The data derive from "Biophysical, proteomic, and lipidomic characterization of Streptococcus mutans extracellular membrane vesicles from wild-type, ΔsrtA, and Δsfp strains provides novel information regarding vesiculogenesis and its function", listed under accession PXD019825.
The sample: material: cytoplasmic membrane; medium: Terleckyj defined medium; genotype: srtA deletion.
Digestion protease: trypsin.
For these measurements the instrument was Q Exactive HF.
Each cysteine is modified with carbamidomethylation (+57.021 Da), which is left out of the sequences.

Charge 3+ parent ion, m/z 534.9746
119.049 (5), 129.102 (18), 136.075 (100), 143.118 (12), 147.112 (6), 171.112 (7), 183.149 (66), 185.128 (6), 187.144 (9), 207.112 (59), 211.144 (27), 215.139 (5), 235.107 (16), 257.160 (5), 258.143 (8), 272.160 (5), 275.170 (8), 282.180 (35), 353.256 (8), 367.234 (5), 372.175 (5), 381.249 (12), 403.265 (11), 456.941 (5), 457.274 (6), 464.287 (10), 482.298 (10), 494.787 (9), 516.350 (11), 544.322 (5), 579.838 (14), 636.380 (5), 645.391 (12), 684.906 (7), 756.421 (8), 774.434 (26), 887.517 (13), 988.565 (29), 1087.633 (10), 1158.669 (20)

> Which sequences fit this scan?
1) YAPIAVTIEELKQK | 0.99

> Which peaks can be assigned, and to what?
y1 at 147.112, y2 at 275.170, y3 at 403.265, y4 at 516.350, y5 at 645.391, y6 at 774.434, y7 at 887.517, y8 at 988.565, y8^2 at 494.787, y9 at 1087.633, y9^2 at 544.322, y10 at 1158.669, y10^2 at 579.838, y11^2 at 636.380, y12^2 at 684.906, y12^3 at 456.941, b2 at 235.107, y1-H2O at 129.102, y2-H2O at 257.160, y2-NH3 at 258.143, y6-H2O at 756.421, a2 at 207.112, AV-CO internal at 143.118, AV internal at 171.112, PI-CO internal at 183.149, IA internal at 185.128, TI-CO internal at 187.144, PI internal at 211.144, TI internal at 215.139, AVT internal at 272.160, API internal at 282.180, IEE internal at 372.175, PIAV internal at 381.249, PIAVT internal at 482.298, imm Y at 136.075, y12^3 isotope at 457.274